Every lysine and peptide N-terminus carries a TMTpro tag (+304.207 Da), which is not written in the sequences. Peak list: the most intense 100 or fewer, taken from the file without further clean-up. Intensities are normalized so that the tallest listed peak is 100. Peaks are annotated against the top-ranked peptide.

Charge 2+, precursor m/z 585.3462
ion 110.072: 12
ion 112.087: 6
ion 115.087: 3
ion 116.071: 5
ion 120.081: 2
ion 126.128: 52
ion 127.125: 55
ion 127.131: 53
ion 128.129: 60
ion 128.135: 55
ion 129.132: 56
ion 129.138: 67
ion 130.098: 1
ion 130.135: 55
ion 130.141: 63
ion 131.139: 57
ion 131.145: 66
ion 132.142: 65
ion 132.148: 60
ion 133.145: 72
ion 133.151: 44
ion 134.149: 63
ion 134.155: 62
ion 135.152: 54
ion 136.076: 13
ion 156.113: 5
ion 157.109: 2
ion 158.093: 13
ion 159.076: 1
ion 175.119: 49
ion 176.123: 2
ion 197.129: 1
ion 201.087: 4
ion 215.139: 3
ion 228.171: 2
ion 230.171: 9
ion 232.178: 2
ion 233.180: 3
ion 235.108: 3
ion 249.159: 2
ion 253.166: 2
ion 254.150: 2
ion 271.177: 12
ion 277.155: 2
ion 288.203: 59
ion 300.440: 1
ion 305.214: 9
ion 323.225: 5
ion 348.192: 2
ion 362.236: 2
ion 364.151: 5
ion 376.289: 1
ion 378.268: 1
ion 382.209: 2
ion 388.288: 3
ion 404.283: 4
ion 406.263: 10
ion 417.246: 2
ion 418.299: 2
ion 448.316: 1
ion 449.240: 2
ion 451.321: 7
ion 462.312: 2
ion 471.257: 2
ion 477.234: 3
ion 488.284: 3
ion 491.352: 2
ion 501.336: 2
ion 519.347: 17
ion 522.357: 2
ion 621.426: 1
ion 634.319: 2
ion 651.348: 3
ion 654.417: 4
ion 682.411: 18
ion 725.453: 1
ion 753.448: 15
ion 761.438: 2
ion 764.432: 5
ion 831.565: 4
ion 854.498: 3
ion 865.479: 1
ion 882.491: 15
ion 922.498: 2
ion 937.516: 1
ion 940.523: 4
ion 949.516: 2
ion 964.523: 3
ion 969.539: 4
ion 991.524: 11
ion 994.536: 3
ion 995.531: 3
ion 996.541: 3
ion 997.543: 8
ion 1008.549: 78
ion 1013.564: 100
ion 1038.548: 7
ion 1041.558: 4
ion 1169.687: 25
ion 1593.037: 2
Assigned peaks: 133.145 (reporter ion); 129.138 (reporter ion); 131.145 (reporter ion); 132.142 (reporter ion); 130.141 (reporter ion); 134.149 (reporter ion); 134.155 (reporter ion); 132.148 (reporter ion); 128.129 (reporter ion); 288.203 (y2); 131.139 (reporter ion); 129.132 (reporter ion); 127.125 (reporter ion); 130.135 (reporter ion); 128.135 (reporter ion); 135.152 (reporter ion); 127.131 (reporter ion); 126.128 (reporter ion); 175.119 (y1); 133.151 (reporter ion); 1169.687 (prec); 682.411 (b3); 519.347 (b2); 753.448 (b4); 882.491 (b5); 158.093 (y1-NH3); 136.076 (immonium Y); 271.177 (y2-NH3); 406.263 (b1); 305.214 (cleaved tag); 112.087 (immonium R-NH3); 364.151 (int. YAE); 764.432 (y6); 654.417 (a3); 488.284 (y4); 651.348 (y5); 854.498 (a5); 477.234 (int. LYAE); 348.192 (int. LYA); 157.109 (y1-H2O); 634.319 (y5-NH3); 501.336 (b2-H2O); 491.352 (a2); 417.246 (y3); 471.257 (y4-NH3); 176.123 (y1+i); 378.268 (a1); 725.453 (a4)
Potential peptides:
* TLYAELR (0.99)
Mods: only the fixed ones
Molecular formula: C47[13C]7H89N11[15N]2O15
Theoretical neutral mass: 1168.6777 Da
Precursor mass error: +0.2 ppm
Matched intensity: 80%
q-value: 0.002
Protein match: Protein phosphatase 1 regulatory subunit 12C (PPP1R12C, Q9BZL4)
Residues: 685-691
Measured neutral mass: 1168.678 Da

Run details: organism=Homo sapiens. Proteolysis was carried out with trypsin. Mass spectrometer: Q Exactive HF-X. Charge deconvolution was applied to those fragments whose charge was readable.